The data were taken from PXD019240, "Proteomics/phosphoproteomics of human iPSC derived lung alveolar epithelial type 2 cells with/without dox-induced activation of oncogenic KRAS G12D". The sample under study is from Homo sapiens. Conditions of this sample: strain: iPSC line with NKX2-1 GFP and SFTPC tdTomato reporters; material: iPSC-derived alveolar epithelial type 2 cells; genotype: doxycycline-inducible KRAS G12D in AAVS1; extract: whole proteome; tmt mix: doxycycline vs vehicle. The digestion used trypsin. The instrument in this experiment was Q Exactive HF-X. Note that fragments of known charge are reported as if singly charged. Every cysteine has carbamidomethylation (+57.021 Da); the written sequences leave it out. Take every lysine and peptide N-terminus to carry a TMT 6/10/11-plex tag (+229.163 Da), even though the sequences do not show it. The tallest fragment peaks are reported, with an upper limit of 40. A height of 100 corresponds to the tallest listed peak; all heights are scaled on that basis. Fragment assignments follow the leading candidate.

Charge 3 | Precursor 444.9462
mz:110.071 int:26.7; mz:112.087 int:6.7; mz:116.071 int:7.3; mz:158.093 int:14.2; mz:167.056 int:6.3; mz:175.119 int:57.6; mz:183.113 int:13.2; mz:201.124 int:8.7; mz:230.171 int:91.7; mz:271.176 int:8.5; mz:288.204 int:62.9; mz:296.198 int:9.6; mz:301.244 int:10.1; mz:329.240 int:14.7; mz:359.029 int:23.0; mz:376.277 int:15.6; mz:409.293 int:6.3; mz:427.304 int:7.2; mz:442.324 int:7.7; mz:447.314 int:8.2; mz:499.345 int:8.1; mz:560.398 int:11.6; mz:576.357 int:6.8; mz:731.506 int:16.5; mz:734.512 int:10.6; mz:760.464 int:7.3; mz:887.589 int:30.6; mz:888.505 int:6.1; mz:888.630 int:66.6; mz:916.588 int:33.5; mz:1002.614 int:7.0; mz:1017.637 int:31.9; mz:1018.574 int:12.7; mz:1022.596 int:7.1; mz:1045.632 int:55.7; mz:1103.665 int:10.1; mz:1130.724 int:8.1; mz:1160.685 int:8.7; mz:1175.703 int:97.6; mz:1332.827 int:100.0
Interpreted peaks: y1 175.119, y2 288.204, y5 887.589, y6 1002.614, b4 916.588, b5 1045.632, y1-NH3 158.093, y2-NH3 271.176, a5 1017.637, precursor 1332.827, imm R-NH3 112.087, intact tag 230.171
Sequence: TDLKELR
Conf.: 0.80
Competing matches: TDLKEIR [0.15]
I/L variants: identical fragment masses.